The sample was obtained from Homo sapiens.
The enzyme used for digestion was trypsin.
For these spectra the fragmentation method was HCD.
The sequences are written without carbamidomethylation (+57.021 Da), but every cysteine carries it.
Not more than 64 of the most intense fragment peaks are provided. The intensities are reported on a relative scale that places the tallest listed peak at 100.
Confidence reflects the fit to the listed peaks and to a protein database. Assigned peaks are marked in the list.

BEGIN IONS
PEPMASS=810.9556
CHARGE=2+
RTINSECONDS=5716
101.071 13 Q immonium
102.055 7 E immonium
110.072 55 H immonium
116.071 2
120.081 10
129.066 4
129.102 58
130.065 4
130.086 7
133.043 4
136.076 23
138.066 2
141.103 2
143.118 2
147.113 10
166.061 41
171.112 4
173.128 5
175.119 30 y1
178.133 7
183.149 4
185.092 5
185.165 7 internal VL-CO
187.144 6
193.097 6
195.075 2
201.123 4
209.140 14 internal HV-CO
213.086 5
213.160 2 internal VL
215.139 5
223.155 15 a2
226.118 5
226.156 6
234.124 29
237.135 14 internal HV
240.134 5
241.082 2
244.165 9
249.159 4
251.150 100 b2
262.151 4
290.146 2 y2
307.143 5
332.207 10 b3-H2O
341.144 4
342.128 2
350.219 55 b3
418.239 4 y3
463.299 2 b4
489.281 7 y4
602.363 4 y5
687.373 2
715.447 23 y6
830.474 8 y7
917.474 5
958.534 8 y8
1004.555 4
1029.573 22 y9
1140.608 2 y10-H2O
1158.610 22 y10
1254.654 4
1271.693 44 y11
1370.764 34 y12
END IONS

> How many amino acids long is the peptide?
Peptide length = 14 residues.

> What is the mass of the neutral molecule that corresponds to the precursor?
1619.897 Da [(m/z − 1.00728) × 2].

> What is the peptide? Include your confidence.
* IHVLEAQDLIAKDR - 99%

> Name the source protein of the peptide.
Extended synaptotagmin-1 (ESYT1, Q9BSJ8), residues 651 to 664.